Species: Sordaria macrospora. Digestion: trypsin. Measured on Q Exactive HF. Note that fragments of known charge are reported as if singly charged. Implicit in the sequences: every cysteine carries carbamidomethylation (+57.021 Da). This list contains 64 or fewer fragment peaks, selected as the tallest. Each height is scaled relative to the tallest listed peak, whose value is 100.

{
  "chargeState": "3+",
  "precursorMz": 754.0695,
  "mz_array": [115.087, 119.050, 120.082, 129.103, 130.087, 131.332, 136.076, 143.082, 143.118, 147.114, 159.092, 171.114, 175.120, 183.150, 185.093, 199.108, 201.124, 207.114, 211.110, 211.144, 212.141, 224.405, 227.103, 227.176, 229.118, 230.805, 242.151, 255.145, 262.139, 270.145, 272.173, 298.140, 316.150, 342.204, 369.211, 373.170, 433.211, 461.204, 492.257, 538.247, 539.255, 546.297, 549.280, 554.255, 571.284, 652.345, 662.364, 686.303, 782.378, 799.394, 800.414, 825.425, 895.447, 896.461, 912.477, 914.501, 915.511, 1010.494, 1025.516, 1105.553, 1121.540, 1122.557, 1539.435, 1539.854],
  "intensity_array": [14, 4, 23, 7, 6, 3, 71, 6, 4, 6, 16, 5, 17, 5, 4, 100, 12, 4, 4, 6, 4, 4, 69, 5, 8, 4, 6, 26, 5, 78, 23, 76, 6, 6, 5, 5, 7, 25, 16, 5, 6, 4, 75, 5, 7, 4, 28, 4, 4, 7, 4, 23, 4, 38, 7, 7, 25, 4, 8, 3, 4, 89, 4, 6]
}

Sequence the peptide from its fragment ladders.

Since the precursor at m/z 754.0695 has charge 3+, its neutral mass is 2259.187 Da.

The y series goes from the C-terminus, and its starting value is water plus a proton (19.018):
y1 175.120: +156.102 = R
y2 272.173: +97.053 = P
y4 492.257: +220.084 = a gap that fits G + Y (order open)
y5 549.280: +57.023 = G
y6 662.364: +113.084 = L/I
y7 825.425: +163.061 = Y
y8 896.461: +71.036 = A
y9 1025.516: +129.055 = E
y10 1122.557: +97.041 = P
From the end of the y ladder to the whole peptide (MH+): 1137.64 = an unresolved gap

The b ions, taken from the N-terminus, build up from a proton (1.007):
b2 143.082: +142.075 = perhaps A + A
b? 571.284: +428.202 = an unresolved gap
b? 686.303: +115.019 = D
b? 799.394: +113.091 = L/I
b? 912.477: +113.083 = L/I

Across the two ladders, b 912.477 to the complement of y 1122.557: 226.17 = perhaps L/I + L/I

Putting the steps together: {142.075}{428.202}DLL{226.17}PEAYLG{220.084}PR. This is not a full sequence. L is written for L/I.

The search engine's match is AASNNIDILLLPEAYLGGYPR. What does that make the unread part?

142.075: AA, 142.074 by calculation
428.202: SNNI, 428.202 by calculation
226.17: LL, 226.168 by calculation
220.084: GY, 220.085 by calculation
Calculated mass 2259.190 Da; observed 2259.187 Da.

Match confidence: 0.99
Peak annotations: y1 +R (175.120), y2 +P (272.173), y4 +GY (492.257), y5 +G (549.280), y6 +L (662.364), y7 +Y (825.425), y8 +A (896.461), y9 +E (1025.516), y10 +P (1122.557), b2 +AA (143.082), b6 (571.284), b7 +D (686.303), b8 +I (799.394), b9 +L (912.477), y2-NH3 (255.145), b6-NH3 (554.255), b8-NH3 (782.378), b9-NH3 (895.447), a2 (115.087), internal-LG-CO (143.118), internal-LG (171.114), internal-LP-CO (183.150), internal-PE-CO (199.108), internal-ID-CO (201.124), internal-LP (211.144), internal-PE (227.103), internal-IL (227.176), internal-ID (229.118), internal-PEA (298.140), internal-IDI (342.204), internal-PEAY (461.204), imm Y (136.076)